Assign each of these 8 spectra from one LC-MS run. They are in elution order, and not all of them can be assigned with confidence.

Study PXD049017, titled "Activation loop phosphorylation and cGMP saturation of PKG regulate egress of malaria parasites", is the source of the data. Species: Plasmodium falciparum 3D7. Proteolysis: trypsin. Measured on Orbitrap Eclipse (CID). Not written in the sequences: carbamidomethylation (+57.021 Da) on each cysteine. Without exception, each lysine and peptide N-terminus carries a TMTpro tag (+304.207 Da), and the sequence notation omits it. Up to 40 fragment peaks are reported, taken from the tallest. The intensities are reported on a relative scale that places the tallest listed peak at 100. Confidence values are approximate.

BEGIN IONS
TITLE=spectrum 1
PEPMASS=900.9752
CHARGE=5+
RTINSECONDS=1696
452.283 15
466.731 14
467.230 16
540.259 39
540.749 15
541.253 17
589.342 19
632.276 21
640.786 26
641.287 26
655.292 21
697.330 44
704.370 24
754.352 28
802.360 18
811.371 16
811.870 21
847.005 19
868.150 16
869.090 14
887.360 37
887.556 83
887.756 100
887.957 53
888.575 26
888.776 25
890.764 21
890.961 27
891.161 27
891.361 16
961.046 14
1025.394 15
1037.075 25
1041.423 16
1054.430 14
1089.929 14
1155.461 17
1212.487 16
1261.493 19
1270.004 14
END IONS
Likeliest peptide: not identified

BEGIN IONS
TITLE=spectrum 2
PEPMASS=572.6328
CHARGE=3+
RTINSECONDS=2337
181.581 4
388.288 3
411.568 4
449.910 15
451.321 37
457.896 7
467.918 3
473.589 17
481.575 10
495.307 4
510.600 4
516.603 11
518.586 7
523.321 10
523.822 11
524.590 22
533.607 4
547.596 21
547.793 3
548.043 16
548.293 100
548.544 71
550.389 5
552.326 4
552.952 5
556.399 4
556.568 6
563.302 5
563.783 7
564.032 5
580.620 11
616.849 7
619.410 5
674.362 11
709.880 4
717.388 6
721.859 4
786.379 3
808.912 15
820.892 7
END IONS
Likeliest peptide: no peptide assigned

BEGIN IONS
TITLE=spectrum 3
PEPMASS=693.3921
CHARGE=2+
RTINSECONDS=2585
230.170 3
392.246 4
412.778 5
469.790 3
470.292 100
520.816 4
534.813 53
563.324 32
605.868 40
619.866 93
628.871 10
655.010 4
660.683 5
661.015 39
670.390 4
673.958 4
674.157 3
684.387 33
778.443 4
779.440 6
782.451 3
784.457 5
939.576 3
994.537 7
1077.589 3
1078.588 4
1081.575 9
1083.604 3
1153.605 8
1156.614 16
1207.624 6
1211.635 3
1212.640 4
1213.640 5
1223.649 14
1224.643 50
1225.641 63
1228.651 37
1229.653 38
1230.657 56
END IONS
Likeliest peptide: SKDEGLE
Match confidence: 70%
Assigned peaks: b1 = 392.25; b4(2+) = 534.81; b5(2+) = 563.32; b6(2+) = 619.87; precursor-H2O(2+) = 684.39; b3 = 939.58; y6 = 994.54

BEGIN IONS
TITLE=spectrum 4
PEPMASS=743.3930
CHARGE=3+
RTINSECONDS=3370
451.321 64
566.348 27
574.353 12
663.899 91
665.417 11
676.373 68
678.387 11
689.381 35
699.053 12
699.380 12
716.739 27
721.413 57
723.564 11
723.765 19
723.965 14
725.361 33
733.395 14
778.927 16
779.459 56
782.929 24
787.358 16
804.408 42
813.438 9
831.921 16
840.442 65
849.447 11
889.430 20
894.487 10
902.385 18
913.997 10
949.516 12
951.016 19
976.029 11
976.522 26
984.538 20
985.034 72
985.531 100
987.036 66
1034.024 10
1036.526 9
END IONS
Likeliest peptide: no peptide assigned

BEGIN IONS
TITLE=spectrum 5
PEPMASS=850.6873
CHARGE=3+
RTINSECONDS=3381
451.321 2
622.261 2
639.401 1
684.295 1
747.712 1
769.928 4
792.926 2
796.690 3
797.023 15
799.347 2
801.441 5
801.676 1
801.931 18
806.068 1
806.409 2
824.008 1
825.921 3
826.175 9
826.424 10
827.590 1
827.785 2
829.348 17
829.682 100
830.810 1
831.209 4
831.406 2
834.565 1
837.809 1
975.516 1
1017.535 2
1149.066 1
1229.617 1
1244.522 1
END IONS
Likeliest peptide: unidentified

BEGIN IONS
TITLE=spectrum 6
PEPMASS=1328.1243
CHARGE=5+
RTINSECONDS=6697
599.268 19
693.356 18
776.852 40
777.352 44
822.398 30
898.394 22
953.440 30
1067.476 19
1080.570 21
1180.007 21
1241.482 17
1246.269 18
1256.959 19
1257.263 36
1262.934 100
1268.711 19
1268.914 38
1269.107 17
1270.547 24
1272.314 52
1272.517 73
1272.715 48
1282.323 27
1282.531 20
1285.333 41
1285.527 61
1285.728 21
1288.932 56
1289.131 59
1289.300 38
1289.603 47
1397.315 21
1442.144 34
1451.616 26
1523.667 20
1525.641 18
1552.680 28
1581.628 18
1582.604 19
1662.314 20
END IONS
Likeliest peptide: no confident match

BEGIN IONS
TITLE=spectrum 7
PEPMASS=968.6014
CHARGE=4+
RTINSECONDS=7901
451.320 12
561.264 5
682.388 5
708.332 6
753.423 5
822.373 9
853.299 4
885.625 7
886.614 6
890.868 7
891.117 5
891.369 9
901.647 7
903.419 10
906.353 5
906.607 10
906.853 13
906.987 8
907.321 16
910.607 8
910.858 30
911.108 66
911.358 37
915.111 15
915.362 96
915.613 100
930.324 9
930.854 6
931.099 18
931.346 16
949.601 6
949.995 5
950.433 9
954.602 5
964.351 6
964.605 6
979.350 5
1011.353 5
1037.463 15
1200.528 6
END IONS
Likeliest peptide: no confident match

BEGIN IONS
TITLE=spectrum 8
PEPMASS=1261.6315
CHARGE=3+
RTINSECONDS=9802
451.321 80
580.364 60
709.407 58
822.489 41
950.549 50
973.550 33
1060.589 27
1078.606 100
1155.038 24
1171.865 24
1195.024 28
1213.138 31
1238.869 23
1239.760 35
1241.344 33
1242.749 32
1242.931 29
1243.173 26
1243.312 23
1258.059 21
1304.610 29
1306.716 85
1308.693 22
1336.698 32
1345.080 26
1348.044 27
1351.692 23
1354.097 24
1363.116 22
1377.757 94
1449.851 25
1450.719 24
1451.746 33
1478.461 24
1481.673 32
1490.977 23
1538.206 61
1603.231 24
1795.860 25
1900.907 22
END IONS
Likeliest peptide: unassigned